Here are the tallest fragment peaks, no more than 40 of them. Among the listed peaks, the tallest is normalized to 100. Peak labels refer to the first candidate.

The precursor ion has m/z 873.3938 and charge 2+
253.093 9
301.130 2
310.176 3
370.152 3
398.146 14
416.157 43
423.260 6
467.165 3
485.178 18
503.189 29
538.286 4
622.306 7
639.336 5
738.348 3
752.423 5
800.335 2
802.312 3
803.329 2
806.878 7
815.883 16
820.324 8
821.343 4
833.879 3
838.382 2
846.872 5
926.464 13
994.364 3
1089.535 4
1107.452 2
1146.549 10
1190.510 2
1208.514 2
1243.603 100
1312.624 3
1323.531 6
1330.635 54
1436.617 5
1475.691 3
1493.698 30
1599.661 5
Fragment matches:
310.18 → y2
423.26 → y3
538.29 → y4
639.34 → y5
752.42 → y6
926.46 → y7
1089.54 → y8
1146.55 → y9
1243.60 → y10
622.31 → y10^2
1330.64 → y11
1493.70 → y12
815.88 → y13^2
253.09 → b2
416.16 → b3
503.19 → b4
820.32 → b7
994.36 → b8
1107.45 → b9
1208.51 → b10
1323.53 → b11
1436.62 → b12
800.34 → b13^2
1312.62 → y11-H2O
1475.69 → y12-H2O
738.35 → y12-H2O^2
806.88 → y13-H2O^2
398.15 → b3-H2O
485.18 → b4-H2O
802.31 → b7-H2O
301.13 → int(HY)
First choice: DHYSPGYC(pam)LTDLYK, fairly high
Modifications: propionamide on C8
Mass error: -2.1 ppm
Explained intensity: 94%
Organism: Plasmodium falciparum
Measured neutral mass: 1744.773 Da
Order not fixed by the main ion series: none

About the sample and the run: The sample originates from Plasmodium falciparum 3D7. Digestion protease: trypsin. Instrument: Orbitrap Fusion Lumos; fragmentation: CID.